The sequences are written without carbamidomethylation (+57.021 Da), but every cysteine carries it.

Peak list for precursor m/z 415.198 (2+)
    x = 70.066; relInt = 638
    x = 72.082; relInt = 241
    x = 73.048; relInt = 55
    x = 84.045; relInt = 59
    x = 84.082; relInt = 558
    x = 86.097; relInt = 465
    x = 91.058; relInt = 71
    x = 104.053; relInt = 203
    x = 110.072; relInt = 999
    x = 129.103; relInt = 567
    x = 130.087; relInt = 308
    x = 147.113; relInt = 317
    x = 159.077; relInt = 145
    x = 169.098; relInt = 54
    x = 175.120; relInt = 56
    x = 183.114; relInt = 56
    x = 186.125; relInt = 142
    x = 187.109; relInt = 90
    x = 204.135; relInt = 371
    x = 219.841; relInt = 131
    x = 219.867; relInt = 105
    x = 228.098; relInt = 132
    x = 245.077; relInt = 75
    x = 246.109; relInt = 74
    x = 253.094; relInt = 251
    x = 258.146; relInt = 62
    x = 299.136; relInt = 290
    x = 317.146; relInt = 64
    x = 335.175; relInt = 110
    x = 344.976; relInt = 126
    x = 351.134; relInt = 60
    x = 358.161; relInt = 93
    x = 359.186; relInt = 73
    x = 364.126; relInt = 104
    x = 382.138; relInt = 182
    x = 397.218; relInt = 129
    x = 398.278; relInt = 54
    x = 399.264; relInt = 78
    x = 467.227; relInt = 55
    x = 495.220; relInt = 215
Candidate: HDELMGK, 99%
Bonds covered: 5 of 6
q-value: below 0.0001
Precursor neutral mass: 828.381 Da
Ions assigned: 110.072 Imm-H, 129.103 y1-H2O, 84.082 Imm-K-NH3, 86.097 Imm-L/I, 204.135 y2, 147.113 y1, 130.087 y1-NH3, 253.094 b2, 495.220 b4, 104.053 Imm-M, 382.138 b3, 186.125 y2-H2O, 335.175 y3, 364.126 b3-H2O, 358.161 int. DEL, 187.109 y2-NH3, 245.077 int. DE, 84.045 Imm-E-H2O, 467.227 a4

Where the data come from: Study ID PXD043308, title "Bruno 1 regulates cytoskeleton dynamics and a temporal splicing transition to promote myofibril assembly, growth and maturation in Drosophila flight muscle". Material from Drosophila melanogaster was analysed. Sample details: material: flight muscle. Digestion enzyme: trypsin. Fragmentation: HCD; instrument: Q Exactive HF.